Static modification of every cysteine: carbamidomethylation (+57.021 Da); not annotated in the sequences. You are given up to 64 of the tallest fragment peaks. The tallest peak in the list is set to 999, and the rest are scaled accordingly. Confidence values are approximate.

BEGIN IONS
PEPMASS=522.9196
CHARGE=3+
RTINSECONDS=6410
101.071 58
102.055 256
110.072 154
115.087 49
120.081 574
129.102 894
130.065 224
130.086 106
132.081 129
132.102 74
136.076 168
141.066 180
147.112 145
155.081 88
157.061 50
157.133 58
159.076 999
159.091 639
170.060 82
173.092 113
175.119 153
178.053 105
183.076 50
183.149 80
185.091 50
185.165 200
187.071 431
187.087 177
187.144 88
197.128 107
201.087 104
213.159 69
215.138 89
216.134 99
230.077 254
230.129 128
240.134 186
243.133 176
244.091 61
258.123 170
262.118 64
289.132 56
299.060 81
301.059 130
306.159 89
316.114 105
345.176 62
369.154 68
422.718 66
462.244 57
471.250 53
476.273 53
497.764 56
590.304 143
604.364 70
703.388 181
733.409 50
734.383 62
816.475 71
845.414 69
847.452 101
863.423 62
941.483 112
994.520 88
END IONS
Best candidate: DAEAWFNEKSKEL, 0.99
Modifications: none; Precursor error: +0.5 ppm; Explained intensity: 40%; Source protein: Keratin, type I cytoskeletal 10 (KRT10, P13645); Species: Homo sapiens; Stretches of unproven order: D1-A2, A4-W5, S10-E12
Annotated peaks: 159.076 [a2], 159.091 [imm. W], 120.081 [imm. F], 187.071 [b2], 102.055 [imm. E], 243.133 [y2-H2O], 230.129 [y4-NH3(2+)], 316.114 [b3], 847.452 [y7], 994.520 [y8], 132.102 [y1], 604.364 [y5], 345.176 [internal EKS], 497.764 [y8(2+)], 476.273 [y4], 733.409 [y6]

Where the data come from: Species of origin: Homo sapiens. Note that fragmentation was by HCD.